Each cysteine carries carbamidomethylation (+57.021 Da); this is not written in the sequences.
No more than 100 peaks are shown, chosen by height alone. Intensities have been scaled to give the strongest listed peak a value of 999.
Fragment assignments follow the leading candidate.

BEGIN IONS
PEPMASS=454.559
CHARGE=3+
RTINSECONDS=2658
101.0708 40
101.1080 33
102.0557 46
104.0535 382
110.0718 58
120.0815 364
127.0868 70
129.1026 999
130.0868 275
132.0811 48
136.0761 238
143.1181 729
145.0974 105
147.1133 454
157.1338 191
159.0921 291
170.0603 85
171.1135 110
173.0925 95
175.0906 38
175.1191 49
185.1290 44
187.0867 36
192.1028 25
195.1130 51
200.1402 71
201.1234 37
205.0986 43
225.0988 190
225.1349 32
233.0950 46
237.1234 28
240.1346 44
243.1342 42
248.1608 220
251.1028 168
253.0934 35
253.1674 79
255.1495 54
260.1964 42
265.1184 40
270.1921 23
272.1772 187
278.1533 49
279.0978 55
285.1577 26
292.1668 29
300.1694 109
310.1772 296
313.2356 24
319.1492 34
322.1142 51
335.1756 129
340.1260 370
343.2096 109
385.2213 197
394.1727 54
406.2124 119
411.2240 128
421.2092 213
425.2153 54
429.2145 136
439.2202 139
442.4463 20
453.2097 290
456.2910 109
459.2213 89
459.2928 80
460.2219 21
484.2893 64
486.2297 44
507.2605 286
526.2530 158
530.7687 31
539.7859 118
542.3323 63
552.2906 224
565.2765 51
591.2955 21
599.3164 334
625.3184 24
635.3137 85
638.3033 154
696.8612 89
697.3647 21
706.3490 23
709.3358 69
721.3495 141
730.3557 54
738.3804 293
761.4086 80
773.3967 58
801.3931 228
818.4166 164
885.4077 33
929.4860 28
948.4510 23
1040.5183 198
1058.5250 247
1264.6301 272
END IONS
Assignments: {"147.1133": "y1 +K", "278.1533": "y2 +M", "335.1756": "y3 +G", "406.2124": "y4 +A", "507.2605": "y5 +T", "638.3033": "y6 +M", "709.3358": "y7 +A", "225.0988": "b2 +SH", "340.1260": "b3 +D", "129.1026": "y1-H2O", "130.0868": "y1-NH3", "322.1142": "b3-H2O", "635.3137": "b6-H2O", "706.3490": "b7-H2O", "101.1080": "K immonium", "104.0535": "M immonium", "110.0718": "H immonium"}
ID: SHDLVTAMTAGMK (0.99)
Chemical formula: C56H96N16O19S2; Cleavages seen: 9 of 12; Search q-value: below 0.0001; Order not shown by the fragments: S1-H2, L4-T6
Probably mixed in: IRDVDMAKEMVDYTK [z=4] - y2 248.1608, b2 270.1921, b3 385.2213, y3 411.2240, b4 484.2893, y4 526.2530, b5 599.3164, y5 625.3184, b6 730.3557, b7 801.3931, y7 885.4077, b8 929.4860

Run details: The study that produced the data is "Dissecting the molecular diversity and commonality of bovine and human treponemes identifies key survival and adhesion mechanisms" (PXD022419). The sample: material: cell pellet. Proteolysis was carried out with trypsin. The mass spectrometer was Q Exactive.